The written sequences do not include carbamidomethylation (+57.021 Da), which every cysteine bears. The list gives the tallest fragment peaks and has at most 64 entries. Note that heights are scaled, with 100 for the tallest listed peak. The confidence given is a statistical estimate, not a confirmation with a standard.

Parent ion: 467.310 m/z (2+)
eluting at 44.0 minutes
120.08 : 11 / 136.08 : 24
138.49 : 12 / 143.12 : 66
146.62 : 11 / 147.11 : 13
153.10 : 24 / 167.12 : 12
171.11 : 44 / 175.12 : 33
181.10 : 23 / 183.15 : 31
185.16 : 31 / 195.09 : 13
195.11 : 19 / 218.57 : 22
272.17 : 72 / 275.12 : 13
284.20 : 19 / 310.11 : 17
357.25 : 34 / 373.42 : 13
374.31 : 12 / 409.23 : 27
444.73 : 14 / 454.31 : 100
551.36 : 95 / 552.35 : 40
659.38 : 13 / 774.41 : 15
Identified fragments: 147.11 [y1 +K] | 357.25 [y3 +PL] | 454.31 [y4 +P] | 551.36 [y5 +P] | 171.11 [b2 +AV] | 284.20 [b3 +I] | 153.10 [b2-H2O] | 143.12 [a2] | 195.11 [internal PP]
Match: AVIVPPPLK (0.50) or AVIVPPPIK (0.50)
The I/L forms fit the peaks equally well.

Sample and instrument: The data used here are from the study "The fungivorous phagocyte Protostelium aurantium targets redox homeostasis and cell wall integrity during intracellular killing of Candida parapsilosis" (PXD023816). Species in the dataset: Lodderomyces parapsilosis and Planoprotostelium fungivorum. Conditions of this sample: material: amoeba trophozoite cytoplasmic granules; medium: 2 mM phosphate buffer with Candida parapsilosis as food; extract: 2% acetic acid extract of membrane pellet, 10 kDa concentrated. Protease for the digest: trypsin. Measured on Q Exactive HF.